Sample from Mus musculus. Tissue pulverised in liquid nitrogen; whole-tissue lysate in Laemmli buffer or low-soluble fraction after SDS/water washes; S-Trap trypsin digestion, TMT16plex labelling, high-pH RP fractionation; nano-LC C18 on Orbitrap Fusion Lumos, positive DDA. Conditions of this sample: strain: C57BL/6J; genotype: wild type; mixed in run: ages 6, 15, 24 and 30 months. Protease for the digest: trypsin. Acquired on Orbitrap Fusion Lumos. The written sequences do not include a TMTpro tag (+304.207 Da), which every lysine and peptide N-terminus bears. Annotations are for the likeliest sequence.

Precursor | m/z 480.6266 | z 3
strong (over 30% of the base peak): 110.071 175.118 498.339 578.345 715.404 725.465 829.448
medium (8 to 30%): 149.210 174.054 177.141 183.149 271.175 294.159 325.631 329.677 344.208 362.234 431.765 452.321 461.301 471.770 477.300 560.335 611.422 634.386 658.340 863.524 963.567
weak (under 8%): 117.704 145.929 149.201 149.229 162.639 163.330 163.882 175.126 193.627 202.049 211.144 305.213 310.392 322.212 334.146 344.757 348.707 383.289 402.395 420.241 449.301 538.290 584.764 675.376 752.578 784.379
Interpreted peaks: no assignments
Leading candidate: no confident match